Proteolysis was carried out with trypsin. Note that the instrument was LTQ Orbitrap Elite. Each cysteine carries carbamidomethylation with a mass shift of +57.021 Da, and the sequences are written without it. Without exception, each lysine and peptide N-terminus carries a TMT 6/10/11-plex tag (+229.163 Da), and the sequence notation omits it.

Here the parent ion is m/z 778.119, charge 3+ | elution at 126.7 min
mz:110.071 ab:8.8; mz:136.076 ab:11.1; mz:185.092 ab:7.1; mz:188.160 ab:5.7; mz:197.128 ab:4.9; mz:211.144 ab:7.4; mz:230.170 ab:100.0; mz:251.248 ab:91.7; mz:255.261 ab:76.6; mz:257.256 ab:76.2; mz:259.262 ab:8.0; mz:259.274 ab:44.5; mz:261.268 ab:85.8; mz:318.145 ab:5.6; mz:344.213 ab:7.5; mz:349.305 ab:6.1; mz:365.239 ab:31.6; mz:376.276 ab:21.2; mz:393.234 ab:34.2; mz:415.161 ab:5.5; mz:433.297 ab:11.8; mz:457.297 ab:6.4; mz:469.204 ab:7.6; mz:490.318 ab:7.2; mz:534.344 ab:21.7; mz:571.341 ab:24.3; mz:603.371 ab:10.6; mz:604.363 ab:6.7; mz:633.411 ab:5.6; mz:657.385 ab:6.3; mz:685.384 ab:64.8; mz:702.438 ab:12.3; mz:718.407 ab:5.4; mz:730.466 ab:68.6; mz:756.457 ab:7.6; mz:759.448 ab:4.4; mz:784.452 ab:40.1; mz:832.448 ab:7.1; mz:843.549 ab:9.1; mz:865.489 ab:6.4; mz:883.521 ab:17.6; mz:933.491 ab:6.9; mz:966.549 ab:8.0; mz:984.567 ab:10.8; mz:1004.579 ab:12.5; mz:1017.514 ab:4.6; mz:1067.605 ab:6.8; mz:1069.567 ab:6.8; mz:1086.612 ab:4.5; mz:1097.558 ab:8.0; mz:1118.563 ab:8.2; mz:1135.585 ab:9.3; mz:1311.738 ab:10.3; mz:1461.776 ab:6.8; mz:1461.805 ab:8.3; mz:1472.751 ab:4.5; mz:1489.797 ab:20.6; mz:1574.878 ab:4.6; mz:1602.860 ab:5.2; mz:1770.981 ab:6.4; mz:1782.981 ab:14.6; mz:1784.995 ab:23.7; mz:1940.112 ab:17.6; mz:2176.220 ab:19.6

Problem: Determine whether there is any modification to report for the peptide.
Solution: Nope.

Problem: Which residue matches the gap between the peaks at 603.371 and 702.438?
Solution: A gap of 99.067 fits valine (V), residue mass 99.068.

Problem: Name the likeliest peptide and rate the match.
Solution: YPLVYRPQNEIPVTGK, near certain

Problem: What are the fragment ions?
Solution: intact tag at 230.170, y5 at 730.466, b1 at 393.234, a1 at 365.239, y3 at 534.344, y1 at 376.276, b10 at 1489.797, y15 at 1940.112, b6-NH3 at 1004.579, b4 at 702.438, y2 at 433.297, Imm-Y at 136.076, b3 at 603.371, y10 at 1311.738, y6 at 843.549, a10 at 1461.805, int(PQNE) at 469.204, y4 at 633.411